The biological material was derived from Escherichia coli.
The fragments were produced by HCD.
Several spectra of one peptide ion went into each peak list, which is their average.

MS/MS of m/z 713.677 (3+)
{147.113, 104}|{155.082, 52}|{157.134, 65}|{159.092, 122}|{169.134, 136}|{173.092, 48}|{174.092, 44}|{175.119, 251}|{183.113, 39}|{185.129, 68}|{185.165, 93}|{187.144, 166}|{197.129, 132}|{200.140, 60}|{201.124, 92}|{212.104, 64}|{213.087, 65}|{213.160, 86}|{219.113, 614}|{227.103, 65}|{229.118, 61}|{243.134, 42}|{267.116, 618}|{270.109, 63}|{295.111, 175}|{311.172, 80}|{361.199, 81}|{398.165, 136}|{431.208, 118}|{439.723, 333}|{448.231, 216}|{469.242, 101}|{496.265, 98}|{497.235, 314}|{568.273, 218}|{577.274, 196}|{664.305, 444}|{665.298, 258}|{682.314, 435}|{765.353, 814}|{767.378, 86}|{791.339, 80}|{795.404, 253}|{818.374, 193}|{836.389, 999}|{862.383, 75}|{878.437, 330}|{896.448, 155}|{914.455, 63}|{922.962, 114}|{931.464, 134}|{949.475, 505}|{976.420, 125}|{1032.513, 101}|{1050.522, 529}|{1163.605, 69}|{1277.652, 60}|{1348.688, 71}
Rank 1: YMPN(deam)GGAVANITLATSESWR
Reliability: 99%
Theoretical neutral mass: 2138.0103 Da | Intensity explained: 65% | Bonds covered: 13 of 19 | Organism: Escherichia coli
Peak annotations: 155.082 = int. AT-H2O, 157.134 = int. LA-CO, 159.092 = Imm-W, 173.092 = int. AT, 175.119 = y1, 185.129 = int. LA, 213.087 = int. PN(deam), 267.116 = a2, 270.109 = int. PN(deam)G, 295.111 = b2, 361.199 = y2, 398.165 = int. PN(deam)GGA, 431.208 = y3-NH3, 448.231 = y3, 497.235 = int. PN(deam)GGAV, 577.274 = y4, 664.305 = y5, 665.298 = y5+i, 765.353 = y6, 791.339 = b8, 818.374 = y7-H2O, 836.389 = y7, 862.383 = b9, 914.455 = y18-NH3^2, 922.962 = y18^2, 931.464 = y8-H2O, 949.475 = y8, 976.420 = b10, 1032.513 = y9-H2O, 1050.522 = y9, 1163.605 = y10, 1277.652 = y11, 1348.688 = y12